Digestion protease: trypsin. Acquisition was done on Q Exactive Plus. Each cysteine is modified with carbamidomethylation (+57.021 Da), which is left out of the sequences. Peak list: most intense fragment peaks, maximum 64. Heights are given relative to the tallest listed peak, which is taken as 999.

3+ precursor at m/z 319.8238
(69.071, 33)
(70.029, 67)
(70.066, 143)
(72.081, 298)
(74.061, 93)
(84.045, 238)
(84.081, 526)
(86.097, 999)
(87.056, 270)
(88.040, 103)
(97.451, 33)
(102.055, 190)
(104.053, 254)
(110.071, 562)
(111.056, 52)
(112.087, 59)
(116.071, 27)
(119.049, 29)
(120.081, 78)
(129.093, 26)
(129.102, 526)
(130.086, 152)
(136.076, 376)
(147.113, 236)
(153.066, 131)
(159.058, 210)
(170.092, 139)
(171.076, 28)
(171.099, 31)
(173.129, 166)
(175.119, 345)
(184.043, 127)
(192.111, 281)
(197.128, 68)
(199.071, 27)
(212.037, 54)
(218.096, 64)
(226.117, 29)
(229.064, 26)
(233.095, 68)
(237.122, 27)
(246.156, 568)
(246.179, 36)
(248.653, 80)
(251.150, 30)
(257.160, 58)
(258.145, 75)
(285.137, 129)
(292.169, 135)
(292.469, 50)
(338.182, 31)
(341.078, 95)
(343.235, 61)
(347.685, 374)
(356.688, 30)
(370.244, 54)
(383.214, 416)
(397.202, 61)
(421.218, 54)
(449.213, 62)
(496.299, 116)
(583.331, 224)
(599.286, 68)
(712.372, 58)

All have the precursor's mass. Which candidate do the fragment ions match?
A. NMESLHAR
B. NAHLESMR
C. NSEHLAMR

Answer: A
b and y ions with a match: 10 for A, 1 for B and 1 for C.

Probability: 0.99
Fragment matches:
- 84.05: E-18 immonium
- 86.10: L/I immonium
- 87.06: a1
- 102.06: E immonium
- 104.05: M immonium
- 110.07: H immonium
- 112.09: R-17 immonium
- 175.12: y1
- 192.11: y3^2
- 218.10: a2
- 229.06: b2-17
- 246.16: y2
- 248.65: y4^2
- 251.15: internal LH
- 292.17: y5^2
- 338.18: internal SLH
- 347.69: y6-18^2
- 356.69: y6^2
- 383.21: y3
- 496.30: y4
- 583.33: y5
- 712.37: y6